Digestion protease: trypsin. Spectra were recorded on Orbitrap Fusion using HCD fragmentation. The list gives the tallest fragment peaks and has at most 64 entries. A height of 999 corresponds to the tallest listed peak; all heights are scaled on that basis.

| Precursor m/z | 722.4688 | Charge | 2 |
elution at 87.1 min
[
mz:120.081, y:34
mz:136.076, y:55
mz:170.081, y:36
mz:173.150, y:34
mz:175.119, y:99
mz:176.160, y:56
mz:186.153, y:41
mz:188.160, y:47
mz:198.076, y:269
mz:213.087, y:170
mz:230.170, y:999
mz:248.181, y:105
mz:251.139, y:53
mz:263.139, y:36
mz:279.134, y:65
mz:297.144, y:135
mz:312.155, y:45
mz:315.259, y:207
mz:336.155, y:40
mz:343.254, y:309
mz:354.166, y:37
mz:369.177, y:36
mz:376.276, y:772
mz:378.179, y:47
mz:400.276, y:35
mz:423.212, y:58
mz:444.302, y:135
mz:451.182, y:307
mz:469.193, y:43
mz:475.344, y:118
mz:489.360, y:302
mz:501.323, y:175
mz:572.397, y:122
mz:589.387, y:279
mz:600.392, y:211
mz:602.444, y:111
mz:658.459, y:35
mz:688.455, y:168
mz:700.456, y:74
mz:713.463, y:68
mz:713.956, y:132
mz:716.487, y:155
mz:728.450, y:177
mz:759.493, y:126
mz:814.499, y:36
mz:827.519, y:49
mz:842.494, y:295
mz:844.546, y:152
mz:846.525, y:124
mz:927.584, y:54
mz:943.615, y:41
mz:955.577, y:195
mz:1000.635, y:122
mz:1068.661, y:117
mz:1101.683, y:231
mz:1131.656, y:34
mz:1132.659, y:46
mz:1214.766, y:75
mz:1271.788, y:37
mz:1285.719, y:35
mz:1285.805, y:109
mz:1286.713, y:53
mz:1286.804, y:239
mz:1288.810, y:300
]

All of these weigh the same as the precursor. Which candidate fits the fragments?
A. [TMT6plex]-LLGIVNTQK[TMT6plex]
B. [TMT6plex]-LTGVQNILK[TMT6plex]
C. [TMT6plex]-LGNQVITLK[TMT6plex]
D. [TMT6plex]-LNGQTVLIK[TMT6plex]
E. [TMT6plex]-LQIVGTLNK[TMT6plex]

Final answer: B, [TMT6plex]-LTGVQNILK[TMT6plex].

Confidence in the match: firm
Peaks accounted for: cleaved tag (230.170), a1 (315.259), b1 (343.254), y1 (376.276), b2 (444.302), y2 (489.360), b3 (501.323), a4 (572.397), b4 (600.392), y3 (602.444), a5 (700.456), precursor-18^2 (713.463), precursor-17^2 (713.956), y4 (716.487), b5 (728.450), a6 (814.499), y5-17 (827.519), b6 (842.494), y5 (844.546), a7 (927.584), y6 (943.615), b7 (955.577), y7 (1000.635), b8 (1068.661), y8 (1101.683)